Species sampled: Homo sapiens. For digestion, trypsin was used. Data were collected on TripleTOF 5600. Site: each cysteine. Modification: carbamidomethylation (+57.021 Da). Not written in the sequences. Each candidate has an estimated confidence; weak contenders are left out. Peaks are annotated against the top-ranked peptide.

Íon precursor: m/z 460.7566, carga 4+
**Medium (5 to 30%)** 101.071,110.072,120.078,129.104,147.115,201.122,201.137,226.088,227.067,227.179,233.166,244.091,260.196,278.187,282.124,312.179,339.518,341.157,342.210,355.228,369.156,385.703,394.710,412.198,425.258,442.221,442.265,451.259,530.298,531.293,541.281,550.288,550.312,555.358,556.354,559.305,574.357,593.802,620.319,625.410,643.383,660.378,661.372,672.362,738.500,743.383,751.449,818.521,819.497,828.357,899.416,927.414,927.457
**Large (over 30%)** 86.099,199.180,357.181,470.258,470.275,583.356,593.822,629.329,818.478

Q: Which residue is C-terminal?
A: Lysine [K].

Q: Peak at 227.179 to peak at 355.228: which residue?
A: The interval measures 128.049 and matches glutamine (Q), residue mass 128.059.

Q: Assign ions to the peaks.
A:
y1 147.115
y2 260.196
y5 574.357
y7 818.478
y10++ 550.288
y11++ 593.822
y12++ 629.329
y14++ 743.383
b2 227.179
b3 355.228
b4 470.258
b5 583.356
y5-H2O 556.354
y12-H2O++ 620.319
a2 199.180
a4 442.265
immonium Q 101.071
immonium H 110.072

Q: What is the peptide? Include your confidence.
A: ILQDIASGSHPFSQVLK, probability 99%

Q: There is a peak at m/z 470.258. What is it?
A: m/z 470.258 is due to b4, that is, the first 4 residues (ILQD), charge 1+.